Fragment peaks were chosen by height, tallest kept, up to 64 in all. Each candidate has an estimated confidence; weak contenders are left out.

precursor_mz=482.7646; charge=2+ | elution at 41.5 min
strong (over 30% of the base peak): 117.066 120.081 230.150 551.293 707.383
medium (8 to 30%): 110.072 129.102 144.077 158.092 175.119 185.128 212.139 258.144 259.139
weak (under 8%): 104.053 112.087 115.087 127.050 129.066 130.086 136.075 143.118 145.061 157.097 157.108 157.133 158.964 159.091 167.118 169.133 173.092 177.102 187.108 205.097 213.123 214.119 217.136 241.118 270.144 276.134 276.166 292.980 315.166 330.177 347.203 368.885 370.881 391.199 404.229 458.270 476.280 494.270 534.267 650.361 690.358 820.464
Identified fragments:
mz,ion
175.119,y1 +R
276.166,y2 +T
347.203,y3 +A
494.270,y4 +F
551.293,y5 +G
650.361,y6 +V
707.383,y7 +G
820.464,y8 +L
145.061,b1 +(+57.02)-S
258.144,b2 +L
315.166,b3 +G
157.108,y1-H2O
158.092,y1-NH3
259.139,y2-NH3
330.177,y3-NH3
534.267,y5-NH3
690.358,y7-NH3
117.066,a1
230.150,a2
129.102,int. GV-CO
157.097,int. GV
173.092,int. AT
177.102,int. GF-CO
205.097,int. GF
214.119,int. GVG
276.134,int. GFA
112.087,immonium R-NH3
120.081,immonium F
Sequence: (+57.02)-SLGVGFATR - 80%
Precursor neutral mass: 963.515 Da

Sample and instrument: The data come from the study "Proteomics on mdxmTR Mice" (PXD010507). Organism of origin: Mus musculus. Sample conditions: strain: mdxmTR; material: skeletal muscle. Cleaved with trypsin. The data come from Q Exactive.